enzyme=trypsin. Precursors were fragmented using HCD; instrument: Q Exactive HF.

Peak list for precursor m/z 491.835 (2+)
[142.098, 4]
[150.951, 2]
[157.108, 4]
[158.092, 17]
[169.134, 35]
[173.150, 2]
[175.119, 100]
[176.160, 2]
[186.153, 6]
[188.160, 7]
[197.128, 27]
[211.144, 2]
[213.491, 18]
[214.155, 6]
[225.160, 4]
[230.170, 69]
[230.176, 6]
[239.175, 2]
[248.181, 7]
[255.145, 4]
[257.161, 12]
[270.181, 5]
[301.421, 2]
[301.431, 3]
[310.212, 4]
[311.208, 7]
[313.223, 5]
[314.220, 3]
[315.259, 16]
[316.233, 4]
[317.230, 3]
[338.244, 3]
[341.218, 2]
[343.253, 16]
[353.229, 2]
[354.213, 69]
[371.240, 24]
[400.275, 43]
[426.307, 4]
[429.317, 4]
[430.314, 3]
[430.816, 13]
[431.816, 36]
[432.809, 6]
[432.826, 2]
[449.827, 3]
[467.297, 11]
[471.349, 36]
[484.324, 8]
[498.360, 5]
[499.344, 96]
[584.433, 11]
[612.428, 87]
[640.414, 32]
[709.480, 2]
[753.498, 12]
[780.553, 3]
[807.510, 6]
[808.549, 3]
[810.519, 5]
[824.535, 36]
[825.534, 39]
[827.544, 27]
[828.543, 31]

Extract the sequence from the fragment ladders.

Precursor record: m/z 491.835 | charge 2+ | neutral mass 981.655 Da.

The y series goes from the C-terminus, and its starting value is water plus a proton (19.018):
y1 175.119: +156.101 = R
y3 371.240: +196.121 = a gap, perhaps P + V
y4 484.324: +113.084 = L/I
y(n) 640.414: +156.090 = a gap, perhaps R, or G + V
The last y ion falls 342.25 short of MH+, which corresponds to L/I with the terminal +229.16

The b-ion series, read from the N-terminus, with a start of 1.007 (one proton):
b1 343.253: +342.246 = L/I with the terminal +229.16
b2 400.275: +57.022 = G
b3 499.344: +99.069 = V
b4 612.428: +113.084 = L/I
b5 709.480: +97.052 = P
b6 808.549: +99.069 = V
Remainder from the last b ion to MH+ minus water: 156.10 = R

With a calculated mass of 981.654 Da, (tmt)-LGVLPVR is the matched peptide. The ladders do not distinguish L from I.

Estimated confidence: near certain
Ion assignments: 175.119 y1 | 499.344 b3 | 612.428 b4 | 230.170 whole tag | 354.213 y3-17 | 400.275 b2 | 471.349 a3 | 169.134 internal-PV-28 | 640.414 y6 | 197.128 internal-PV | 371.240 y3 | 158.092 y1-17 | 315.259 a1 | 343.253 b1 | 257.161 y2-17 | 467.297 y4-17 | 584.433 a4 | 484.324 y4 | 270.181 internal-GVL | 310.212 internal-VLP | 157.108 y1-18 | 780.553 a6 | 808.549 b6 | 709.480 b5 | 353.229 y3-18 | 211.144 internal-LP